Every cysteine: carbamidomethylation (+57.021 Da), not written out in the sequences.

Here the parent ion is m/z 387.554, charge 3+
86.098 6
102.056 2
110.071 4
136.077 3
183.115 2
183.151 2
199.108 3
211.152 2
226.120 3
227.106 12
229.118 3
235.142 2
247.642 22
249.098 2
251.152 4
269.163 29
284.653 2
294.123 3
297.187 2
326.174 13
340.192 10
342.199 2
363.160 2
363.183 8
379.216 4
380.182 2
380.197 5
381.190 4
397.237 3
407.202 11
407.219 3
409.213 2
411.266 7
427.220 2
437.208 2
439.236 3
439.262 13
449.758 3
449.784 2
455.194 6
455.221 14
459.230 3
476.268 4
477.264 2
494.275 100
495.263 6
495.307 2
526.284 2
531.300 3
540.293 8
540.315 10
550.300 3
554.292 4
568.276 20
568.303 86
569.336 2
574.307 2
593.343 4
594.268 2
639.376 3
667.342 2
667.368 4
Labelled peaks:
494.275 → y4
568.303 → b5
269.163 → y2
247.642 → y4++
455.221 → internal PEVE
439.262 → b4
326.174 → internal PEV
227.106 → internal PE
340.192 → b3
363.183 → internal PQH
411.266 → a4
86.098 → Imm-L/I
380.197 → y3-NH3
593.343 → y5
667.368 → b6
251.152 → y2-H2O
110.071 → Imm-H
476.268 → y4-H2O
550.300 → b5-H2O
639.376 → a6
226.120 → internal PQ
199.108 → internal PE-CO
183.151 → a2
102.056 → Imm-E
Match: LPEVEVPQHL
Probability: 0.90
Chemical formula: C53H85N13O16
Monoisotopic mass: 1159.6237 Da
Explained intensity: 72%
Bond coverage: 5 of 9
Precursor neutral mass: 1159.640 Da

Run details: Taxonomy: Homo sapiens. Cleaved with trypsin. Instrument used: TripleTOF 5600.